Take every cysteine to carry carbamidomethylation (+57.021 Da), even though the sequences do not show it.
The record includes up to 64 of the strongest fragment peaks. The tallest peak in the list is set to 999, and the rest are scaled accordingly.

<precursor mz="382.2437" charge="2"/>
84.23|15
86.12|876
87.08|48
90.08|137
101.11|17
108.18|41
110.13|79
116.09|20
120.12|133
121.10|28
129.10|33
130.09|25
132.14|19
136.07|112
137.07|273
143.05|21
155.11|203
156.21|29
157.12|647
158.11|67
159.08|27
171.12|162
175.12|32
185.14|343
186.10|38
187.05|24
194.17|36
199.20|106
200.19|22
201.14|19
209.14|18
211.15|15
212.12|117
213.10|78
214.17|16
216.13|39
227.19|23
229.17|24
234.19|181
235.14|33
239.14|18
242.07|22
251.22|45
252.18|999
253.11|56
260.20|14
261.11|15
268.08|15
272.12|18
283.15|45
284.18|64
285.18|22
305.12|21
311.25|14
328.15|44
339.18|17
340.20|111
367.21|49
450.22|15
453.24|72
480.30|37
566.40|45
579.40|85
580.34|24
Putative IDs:
#1 AIVIDPK[Label:13C(6)15N(2)], probability 99%
PTMs: a heavy SILAC label on K7
Chemical formula: C29[13C]6H62N6[15N]2O10
Monoisotopic mass: 762.4731 Da
Intensity explained: 63%
Backbone bonds with an ion: 5 of 6
Species: Homo sapiens
Precursor neutral mass: 762.473 Da
Ions assigned:
- 252.18: y2
- 86.12: imm L/I
- 157.12: a2
- 185.14: b2
- 137.07: y1-H2O
- 155.11: y1
- 234.19: y2-H2O
- 579.40: y5
- 284.18: b3
- 367.21: y3
- 480.30: y4
- 580.34: y5 iso1

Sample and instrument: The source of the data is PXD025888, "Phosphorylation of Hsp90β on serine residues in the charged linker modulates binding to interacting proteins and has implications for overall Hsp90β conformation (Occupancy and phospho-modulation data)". Sample species: Homo sapiens. The instrument used was Orbitrap Fusion. Low-resolution MS/MS; allow 0.5 m/z on fragment masses.